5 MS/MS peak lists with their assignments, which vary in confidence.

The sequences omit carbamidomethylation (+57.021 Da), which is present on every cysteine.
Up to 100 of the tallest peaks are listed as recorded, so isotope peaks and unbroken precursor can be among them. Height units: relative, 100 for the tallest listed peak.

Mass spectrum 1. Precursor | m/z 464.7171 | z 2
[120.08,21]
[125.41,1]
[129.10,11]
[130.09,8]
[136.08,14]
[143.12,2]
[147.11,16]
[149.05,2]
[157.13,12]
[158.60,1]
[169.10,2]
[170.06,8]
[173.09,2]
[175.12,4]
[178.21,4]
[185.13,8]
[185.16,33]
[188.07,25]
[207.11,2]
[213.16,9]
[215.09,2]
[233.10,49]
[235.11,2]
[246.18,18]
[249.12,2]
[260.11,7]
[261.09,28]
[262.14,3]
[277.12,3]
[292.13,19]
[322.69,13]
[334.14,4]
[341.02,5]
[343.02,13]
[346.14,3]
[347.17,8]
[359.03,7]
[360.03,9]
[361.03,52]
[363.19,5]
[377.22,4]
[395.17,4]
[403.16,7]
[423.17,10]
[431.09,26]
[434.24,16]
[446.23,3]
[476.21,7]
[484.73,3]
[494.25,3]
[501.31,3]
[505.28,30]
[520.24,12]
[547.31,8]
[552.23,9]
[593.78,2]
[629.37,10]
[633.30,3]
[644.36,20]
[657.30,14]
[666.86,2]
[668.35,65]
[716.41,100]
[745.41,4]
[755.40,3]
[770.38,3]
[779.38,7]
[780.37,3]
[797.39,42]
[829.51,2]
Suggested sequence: MEYAGMVK, 0.99
Intensity explained: 40%
Measured neutral mass: 927.420 Da
Ions assigned: 668.35 = y(6)+; 233.10 = a(2)+; 797.39 = y(7)+; 505.28 = y(5)+; 261.09 = b(2)+; 292.13 = internal YAG; 246.18 = y(2)+; 434.24 = y(4)+; 147.11 = y(1)+; 136.08 = immonium Y; 129.10 = y(1)-H2O+; 423.17 = internal YAGM; 130.09 = y(1)-NH3+; 779.38 = y(7)-H2O+; 260.11 = internal AGM; 377.22 = y(3)+; 780.37 = y(7)-NH3+

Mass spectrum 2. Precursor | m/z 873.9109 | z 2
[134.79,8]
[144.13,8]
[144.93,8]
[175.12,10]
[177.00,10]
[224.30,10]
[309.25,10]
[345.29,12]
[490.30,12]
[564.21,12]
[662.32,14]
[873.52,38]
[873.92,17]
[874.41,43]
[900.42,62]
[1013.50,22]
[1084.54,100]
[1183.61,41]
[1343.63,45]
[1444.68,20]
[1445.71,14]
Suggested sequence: no confident match
Measured neutral mass: 1745.807 Da

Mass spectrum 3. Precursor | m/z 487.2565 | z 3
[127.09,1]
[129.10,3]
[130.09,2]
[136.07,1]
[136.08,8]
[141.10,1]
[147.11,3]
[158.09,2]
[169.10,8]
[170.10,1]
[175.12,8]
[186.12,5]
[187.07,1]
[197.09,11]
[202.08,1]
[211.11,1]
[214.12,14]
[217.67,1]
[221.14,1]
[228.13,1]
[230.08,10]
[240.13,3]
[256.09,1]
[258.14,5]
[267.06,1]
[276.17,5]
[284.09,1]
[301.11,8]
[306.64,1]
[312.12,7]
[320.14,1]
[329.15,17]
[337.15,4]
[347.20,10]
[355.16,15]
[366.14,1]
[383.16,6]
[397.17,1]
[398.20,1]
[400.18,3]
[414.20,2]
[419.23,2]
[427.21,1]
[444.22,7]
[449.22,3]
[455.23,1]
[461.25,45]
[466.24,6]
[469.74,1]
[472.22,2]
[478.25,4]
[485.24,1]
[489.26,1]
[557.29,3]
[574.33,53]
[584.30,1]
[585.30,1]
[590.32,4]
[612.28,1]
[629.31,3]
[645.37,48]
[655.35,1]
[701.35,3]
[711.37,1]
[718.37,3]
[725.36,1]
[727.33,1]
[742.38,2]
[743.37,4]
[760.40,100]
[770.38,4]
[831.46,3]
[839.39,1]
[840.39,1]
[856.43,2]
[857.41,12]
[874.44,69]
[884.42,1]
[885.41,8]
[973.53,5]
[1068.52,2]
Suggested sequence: KEAHYLQTNVEK, 0.90
Intensity explained: 11%
Measured neutral mass: 1458.748 Da
Ions assigned: 136.08 = immonium Y; 466.24 = b(4)+; 258.14 = b(2)+; 590.32 = y(5)+; 129.10 = y(1)-H2O+; 147.11 = y(1)+; 831.46 = y(7)+; 449.22 = b(4)-NH3+; 557.29 = y(9)-H2O++; 718.37 = y(6)+; 701.35 = y(6)-NH3+; 240.13 = b(2)-H2O+; 629.31 = b(5)+; 742.38 = b(6)+; 130.09 = y(1)-NH3+; 1068.52 = b(9)-NH3+; 306.64 = b(5)-NH3++; 725.36 = b(6)-NH3+; 489.26 = y(4)+; 427.21 = b(7)-NH3++; 612.28 = b(5)-NH3+; 584.30 = b(10)-NH3++

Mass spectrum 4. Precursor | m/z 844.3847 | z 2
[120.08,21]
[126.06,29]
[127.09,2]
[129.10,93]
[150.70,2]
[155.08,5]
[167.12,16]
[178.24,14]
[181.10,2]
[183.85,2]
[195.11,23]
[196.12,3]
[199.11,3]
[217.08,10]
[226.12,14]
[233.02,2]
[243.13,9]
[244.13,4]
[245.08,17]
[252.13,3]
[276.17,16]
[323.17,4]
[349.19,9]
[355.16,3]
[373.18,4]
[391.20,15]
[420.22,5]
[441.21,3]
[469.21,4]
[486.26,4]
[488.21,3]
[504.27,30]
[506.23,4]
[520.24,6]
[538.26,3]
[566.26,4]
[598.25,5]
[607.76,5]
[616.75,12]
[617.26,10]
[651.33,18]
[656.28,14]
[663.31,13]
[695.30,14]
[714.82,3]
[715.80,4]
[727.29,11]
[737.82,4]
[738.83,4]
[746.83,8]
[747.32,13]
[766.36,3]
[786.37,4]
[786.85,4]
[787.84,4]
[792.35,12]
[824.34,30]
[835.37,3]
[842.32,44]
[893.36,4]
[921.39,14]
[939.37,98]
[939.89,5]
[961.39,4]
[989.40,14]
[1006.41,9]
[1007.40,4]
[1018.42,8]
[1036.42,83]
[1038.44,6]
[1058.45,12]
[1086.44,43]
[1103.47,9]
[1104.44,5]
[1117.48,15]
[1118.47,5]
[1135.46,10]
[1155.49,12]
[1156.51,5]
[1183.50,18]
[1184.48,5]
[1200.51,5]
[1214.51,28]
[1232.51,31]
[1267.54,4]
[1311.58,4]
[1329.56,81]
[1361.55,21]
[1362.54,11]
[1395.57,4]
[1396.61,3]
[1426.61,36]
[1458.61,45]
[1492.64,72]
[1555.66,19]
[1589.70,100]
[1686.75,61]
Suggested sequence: unidentified
Measured neutral mass: 1686.755 Da

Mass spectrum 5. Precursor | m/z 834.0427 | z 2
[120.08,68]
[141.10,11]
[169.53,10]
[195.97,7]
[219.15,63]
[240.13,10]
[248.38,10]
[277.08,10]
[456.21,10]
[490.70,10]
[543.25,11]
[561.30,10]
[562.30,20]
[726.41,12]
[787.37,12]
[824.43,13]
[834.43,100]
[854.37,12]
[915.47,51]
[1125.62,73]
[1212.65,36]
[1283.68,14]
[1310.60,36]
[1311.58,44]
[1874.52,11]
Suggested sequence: no peptide assigned
Measured neutral mass: 1666.071 Da

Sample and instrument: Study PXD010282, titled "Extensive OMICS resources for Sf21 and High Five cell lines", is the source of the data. Species in the dataset: Spodoptera frugiperda and Trichoplusia ni. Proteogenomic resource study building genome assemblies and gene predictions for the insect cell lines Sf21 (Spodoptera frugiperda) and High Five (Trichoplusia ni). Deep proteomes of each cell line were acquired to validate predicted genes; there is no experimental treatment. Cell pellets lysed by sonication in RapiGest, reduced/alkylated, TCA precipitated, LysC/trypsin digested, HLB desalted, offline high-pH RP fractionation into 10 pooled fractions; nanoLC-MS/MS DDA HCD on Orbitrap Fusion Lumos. The peptides come from proteins digested with trypsin. The peak lists were processed by MaxQuant, which moves fragments of known charge to their 1+ m/z.